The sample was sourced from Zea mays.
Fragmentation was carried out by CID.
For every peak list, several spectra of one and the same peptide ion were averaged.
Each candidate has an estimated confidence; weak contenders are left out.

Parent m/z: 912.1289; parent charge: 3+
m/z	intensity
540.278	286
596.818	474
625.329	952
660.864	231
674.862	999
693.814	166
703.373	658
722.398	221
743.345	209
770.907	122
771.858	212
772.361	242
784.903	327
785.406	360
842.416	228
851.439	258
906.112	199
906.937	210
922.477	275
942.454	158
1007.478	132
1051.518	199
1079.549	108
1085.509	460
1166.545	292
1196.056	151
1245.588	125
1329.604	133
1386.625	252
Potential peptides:
1. RPAHLFLDELGVGYDEAEDYVVVK - probable, 90%
Modified residues: none | Theoretical neutral mass: 2733.3650 Da | Protein: Thiamine thiazole synthase 2, chloroplastic (THI1-2, Q41739) | Order not shown by the fragments: R1-F6, L7-E9, E18-K24
Assigned peaks:
851.439,y7
922.477,y8
1051.518,y9
1166.545,y10
1329.604,y11
1386.625,y12
693.814,y12++
743.345,y13++
771.858,y14++
722.398,b6
1079.549,b9
540.278,b9++
596.818,b10++
625.329,b11++
674.862,b12++
703.373,b13++
784.903,b14++
842.416,b15++
906.937,b16++
942.454,b17++
906.112,precursor-H2O+++
772.361,y14++ iso1
785.406,b14++ iso1